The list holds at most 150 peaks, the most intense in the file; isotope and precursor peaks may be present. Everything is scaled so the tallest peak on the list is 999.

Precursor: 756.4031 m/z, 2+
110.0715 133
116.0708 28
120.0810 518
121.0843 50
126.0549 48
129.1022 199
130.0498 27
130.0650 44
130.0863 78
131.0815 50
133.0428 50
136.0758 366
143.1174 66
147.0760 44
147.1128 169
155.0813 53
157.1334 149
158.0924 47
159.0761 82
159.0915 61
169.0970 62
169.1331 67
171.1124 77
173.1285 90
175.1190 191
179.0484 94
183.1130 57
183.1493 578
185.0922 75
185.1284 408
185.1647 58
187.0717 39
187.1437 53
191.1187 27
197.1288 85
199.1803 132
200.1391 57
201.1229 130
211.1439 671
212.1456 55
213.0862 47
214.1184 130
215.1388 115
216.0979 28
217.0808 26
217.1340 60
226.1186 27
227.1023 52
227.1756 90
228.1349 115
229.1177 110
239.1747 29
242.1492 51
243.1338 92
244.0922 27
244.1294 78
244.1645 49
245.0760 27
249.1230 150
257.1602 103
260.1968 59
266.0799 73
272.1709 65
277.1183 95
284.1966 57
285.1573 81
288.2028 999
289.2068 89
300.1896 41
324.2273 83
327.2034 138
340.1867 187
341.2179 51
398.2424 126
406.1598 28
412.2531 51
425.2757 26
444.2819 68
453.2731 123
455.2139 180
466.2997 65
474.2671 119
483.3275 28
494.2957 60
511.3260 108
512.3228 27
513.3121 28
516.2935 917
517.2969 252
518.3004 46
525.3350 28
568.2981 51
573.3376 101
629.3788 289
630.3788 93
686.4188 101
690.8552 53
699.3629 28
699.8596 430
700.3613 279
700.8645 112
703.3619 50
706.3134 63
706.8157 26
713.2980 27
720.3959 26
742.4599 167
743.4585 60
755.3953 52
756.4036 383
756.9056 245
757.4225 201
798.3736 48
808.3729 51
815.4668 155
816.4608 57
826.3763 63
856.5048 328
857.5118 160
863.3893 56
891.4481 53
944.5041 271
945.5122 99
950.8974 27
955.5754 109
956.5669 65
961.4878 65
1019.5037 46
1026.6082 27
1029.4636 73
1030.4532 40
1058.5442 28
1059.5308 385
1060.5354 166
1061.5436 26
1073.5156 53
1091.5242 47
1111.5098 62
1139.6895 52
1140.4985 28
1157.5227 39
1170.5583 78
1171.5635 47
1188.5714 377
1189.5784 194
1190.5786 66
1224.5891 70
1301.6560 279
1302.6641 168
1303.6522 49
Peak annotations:
mz,ion
175.12,y1
288.20,y2
474.27,y4
573.34,y5
686.42,y6
815.47,y7
944.50,y8
1059.53,y9
1188.57,y10
1301.66,y11
699.86,y12^2
211.14,b2
324.23,b3
453.27,b4
568.30,b5
826.38,b7
1224.59,b11
158.09,y1-NH3
1170.56,y10-H2O
690.86,y12-H2O^2
808.37,b7-H2O
183.15,a2
425.28,a4
756.40,p^2
284.20,LVA internal
340.19,PLE internal
455.21,PLEN(+0.98) internal
713.30,PLEN(+0.98)EE internal
212.15,b2 M+1
289.21,y2 M+1
700.36,y12^2 M+1
700.86,y12^2 M+2
756.91,p^2 M+1
945.51,y8 M+1
1060.54,y9 M+1
1061.54,y9 M+2
1171.56,y10-H2O M+1
1189.58,y10 M+1
1190.58,y10 M+2
1302.66,y11 M+1
Proposed sequence: LPLEN(+0.98)EELVADLR
Confidence in the match: very high, 99%
Alternatives: none
Mods: deamidation on N5
Calculated mass: 1510.7879 Da
Mass error: +2.5 ppm
Intensity explained: 43%
Bond coverage: 11 of 12
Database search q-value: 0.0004
Source protein: Eukaryotic translation initiation factor 5A (GL50803_0014614, A8BZ89)
Protein positions: 105-117
Measured neutral mass: 1510.792 Da
Order taken from the database: A10-D11

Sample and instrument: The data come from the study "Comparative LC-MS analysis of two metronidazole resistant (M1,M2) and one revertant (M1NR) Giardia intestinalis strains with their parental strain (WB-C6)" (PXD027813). Organism: Giardia lamblia ATCC 50803. The protein sample was treated with trypsin for digestion. Fragmentation was carried out by HCD, with Q Exactive Plus as the instrument.